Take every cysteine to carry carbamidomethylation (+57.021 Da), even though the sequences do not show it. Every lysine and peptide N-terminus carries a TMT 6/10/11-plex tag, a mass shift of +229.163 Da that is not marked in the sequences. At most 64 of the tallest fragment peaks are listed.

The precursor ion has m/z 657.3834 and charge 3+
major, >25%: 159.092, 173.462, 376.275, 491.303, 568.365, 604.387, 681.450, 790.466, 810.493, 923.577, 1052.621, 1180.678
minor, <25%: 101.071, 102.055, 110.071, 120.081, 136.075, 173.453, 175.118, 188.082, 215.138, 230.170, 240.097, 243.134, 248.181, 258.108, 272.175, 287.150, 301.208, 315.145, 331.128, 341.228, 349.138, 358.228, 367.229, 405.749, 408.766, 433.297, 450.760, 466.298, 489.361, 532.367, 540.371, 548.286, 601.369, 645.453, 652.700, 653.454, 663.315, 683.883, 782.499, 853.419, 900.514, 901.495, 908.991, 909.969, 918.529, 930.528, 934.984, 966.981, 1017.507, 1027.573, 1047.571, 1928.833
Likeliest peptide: AGPILELEQWIDK (99%)
Modifications: only the fixed ones | Molecular formula: C86[13C]8H150N18[15N]2O25 | Intensity explained: 71% | Backbone bonds with an ion: 11 of 12 | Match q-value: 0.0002 | Protein's organism: Homo sapiens
Labelled peaks: immonium Q 101.07; immonium E 102.06; immonium W 159.09; int. LE-CO 215.14; whole tag 230.17; int. EQ-H2O 240.10; int. LE 243.13; int. EQ 258.11; int. QW-CO 287.15; b1+ 301.21; int. QW 315.15; b2+ 358.23; y1+ 376.28; y5-H2O++ 450.76; y2+ 491.30; a4+ 540.37; b4+ 568.37; y3+ 604.39; a5+ 653.45; b5+ 681.45; a6+ 782.50; y4+ 790.47; b6+ 810.49; y5-H2O+ 900.51; y5-NH3+ 901.50; y5+ 918.53; b7+ 923.58; y6+ 1047.57; b8+ 1052.62; b9+ 1180.68

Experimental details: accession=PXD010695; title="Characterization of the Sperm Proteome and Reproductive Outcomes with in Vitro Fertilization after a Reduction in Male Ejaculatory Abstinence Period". The sample was sourced from Homo sapiens. Recorded for this sample: material: sperm from semen; clinical group: normal. The peptides come from proteins digested with trypsin. The spectra come from Orbitrap Fusion, and fragmentation was by HCD.